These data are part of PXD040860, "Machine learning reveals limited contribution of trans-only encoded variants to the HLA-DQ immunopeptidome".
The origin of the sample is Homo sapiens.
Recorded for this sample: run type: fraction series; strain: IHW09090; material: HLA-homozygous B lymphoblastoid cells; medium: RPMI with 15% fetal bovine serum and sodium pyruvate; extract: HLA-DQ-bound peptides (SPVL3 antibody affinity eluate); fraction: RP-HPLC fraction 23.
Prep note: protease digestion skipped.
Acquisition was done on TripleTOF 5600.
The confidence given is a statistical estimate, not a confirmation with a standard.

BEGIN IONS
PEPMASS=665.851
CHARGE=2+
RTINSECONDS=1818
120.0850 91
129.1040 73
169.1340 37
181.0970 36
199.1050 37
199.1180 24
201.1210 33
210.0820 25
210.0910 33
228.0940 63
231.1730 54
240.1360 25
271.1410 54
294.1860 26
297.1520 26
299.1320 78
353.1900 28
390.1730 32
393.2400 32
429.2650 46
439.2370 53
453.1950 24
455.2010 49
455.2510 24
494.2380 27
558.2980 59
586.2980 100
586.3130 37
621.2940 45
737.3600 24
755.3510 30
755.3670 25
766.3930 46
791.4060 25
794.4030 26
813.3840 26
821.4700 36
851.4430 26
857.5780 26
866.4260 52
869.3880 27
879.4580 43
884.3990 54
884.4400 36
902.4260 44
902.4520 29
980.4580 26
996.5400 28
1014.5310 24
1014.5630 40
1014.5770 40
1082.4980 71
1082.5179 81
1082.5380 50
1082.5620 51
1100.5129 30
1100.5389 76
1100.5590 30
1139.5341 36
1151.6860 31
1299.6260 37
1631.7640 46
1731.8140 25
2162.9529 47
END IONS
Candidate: GSTAPVGGGAFPTIV [fairly high, 90%]
PTMs: none | Monoisotopic mass: 1329.6929 Da | Intensity explained: 25% | Cleavages seen: 4 of 14 | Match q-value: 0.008 | Precursor neutral mass: 1329.687 Da
Peak identities: {"228.09": "b3-H2O", "231.17": "y2", "271.14": "VGGG internal", "299.13": "b4-H2O", "429.27": "y4", "737.36": "b10-H2O", "755.37": "b10", "884.44": "b11-H2O", "902.43": "b11", "996.54": "y11-H2O", "1014.56": "y11", "1082.52": "b13-H2O", "1100.54": "b13"}